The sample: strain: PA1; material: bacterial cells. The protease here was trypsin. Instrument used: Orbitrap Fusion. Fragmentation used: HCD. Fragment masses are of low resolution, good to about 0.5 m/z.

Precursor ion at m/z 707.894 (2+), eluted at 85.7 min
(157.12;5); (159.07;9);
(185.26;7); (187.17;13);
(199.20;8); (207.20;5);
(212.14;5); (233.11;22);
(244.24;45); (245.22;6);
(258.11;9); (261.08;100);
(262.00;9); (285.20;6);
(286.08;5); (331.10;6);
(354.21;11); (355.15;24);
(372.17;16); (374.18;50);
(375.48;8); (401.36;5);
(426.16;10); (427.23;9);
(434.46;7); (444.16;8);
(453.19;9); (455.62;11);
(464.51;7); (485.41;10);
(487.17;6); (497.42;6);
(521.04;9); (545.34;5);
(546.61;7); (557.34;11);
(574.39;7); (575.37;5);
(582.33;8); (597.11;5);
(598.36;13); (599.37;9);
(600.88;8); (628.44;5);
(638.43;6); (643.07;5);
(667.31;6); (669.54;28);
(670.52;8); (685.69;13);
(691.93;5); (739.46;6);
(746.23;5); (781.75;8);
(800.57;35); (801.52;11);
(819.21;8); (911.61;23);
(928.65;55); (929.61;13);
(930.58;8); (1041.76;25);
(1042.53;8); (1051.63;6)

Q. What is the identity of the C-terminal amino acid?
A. It is lysine (K).

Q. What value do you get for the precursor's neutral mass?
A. 1413.773 Da, where the mass equals 2 times (m/z − 1.00728).

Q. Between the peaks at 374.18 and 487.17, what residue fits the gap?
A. With a residue mass of 113.08, leucine or isoleucine (L/I) matches the gap of 112.99.

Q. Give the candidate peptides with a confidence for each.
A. MEILQMALLQPK (confidence 0.99)

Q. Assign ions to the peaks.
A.
261.08  b2
928.65  y8
374.18  b3
244.24  y2
800.57  y7
669.54  y6
1041.76  y9
355.15  y3-NH3
911.61  y8-NH3
233.11  a2
372.17  y3
929.61  y8 M+1
598.36  b5-NH3 or y5
354.21  y3-H2O
801.52  y7 M+1
485.41  y4
670.52  y6 M+1
487.17  b4

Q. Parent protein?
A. Fe-S cluster assembly ATPase SufC (sufC, A0A1S1P444), residues 154 to 165.

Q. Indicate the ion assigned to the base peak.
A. m/z 261.08 = b2; the first 2 residues (ME), charge 1+.